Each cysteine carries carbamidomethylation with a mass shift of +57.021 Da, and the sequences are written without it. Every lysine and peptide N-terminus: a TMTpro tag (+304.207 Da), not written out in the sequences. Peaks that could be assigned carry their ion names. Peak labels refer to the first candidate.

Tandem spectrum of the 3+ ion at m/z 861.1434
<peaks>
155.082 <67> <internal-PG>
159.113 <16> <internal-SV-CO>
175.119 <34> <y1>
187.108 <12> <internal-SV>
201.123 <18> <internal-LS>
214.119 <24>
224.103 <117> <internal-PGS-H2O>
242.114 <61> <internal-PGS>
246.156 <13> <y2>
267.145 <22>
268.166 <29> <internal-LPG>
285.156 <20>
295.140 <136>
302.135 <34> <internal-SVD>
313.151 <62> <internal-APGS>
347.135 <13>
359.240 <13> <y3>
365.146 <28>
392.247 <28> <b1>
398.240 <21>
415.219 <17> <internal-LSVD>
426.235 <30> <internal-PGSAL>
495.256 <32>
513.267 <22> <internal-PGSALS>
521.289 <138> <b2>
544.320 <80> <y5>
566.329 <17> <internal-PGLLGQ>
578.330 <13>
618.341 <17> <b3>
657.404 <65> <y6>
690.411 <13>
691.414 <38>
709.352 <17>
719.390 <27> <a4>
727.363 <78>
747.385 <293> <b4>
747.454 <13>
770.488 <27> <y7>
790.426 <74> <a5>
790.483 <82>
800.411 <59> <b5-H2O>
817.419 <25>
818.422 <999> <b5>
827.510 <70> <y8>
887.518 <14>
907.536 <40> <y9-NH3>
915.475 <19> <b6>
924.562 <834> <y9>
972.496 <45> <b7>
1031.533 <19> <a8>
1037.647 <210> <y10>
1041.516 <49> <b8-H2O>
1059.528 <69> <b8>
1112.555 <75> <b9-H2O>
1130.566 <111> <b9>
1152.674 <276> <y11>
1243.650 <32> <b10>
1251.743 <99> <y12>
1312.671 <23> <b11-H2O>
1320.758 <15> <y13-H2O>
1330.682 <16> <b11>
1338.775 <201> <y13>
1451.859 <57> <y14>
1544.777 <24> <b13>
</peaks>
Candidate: SEPEAPGSALSVDLPGLLGQLAR
Assignment confidence: 99%
Molecular formula: C107[13C]7H190N28[15N]2O37
Precursor mass error: -0.0 ppm
Cleavages seen: 21 of 22
Protein: Extended synaptotagmin 2 (Esyt2, A0ABK0L8J3)
Location: 20-42
Species: Rattus norvegicus
Order taken from the database: G19-Q20

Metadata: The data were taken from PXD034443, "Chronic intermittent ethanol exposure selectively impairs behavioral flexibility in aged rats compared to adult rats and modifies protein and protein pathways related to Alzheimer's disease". The biological source of the sample is Rattus norvegicus. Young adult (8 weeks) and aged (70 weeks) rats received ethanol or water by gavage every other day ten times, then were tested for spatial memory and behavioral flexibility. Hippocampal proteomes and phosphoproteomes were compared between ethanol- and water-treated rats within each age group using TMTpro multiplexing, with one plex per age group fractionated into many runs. Sample conditions: material: hippocampus; time: aged (70 weeks old at start); tmt mix: ethanol gavage and water gavage rats; fraction: 7. Digestion of the proteins employed trypsin. Spectra were acquired on Q Exactive HF.